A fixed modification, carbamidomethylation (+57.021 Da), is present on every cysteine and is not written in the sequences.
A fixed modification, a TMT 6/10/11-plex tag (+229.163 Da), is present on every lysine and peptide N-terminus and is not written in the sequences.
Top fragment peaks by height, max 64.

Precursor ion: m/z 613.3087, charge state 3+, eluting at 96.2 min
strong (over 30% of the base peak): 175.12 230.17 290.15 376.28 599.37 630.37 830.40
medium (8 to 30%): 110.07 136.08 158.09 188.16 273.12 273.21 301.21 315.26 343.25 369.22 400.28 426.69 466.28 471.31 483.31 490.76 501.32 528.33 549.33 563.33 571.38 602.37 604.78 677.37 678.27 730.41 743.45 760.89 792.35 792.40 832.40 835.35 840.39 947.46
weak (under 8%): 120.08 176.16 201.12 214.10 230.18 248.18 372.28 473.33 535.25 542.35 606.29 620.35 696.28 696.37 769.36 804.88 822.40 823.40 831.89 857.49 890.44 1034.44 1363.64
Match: AVTELNEPLSNEDR, carrying a sodium ion in place of a proton (+21.982 Da) at an undetermined site [90%]
Taxon: Sus scrofa | Precursor neutral mass: 1836.904 Da
Fragment ions: tag ion = 230.17; y1 = 175.12; b4 = 630.37; y2 = 290.15; y7 = 830.40; b1 = 301.21; b2 = 400.28; y10 2+ = 604.78; b3 = 501.32; a4 = 602.37; a1 = 273.21; y1-NH3 = 158.09; b5 = 743.45; b3-H2O = 483.31; y2-NH3 = 273.12; a3 = 473.33; b6 = 857.49; y13 2+ = 769.36; a2 = 372.28

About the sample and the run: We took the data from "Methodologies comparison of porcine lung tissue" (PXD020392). The sample comes from Sus scrofa domesticus. The sample: material: lung tissue; tmt mix: control and hydrogen sulfide inhalation lung samples; fraction: fraction 4. Digestion protease: trypsin. Acquired on Orbitrap Fusion Lumos with HCD.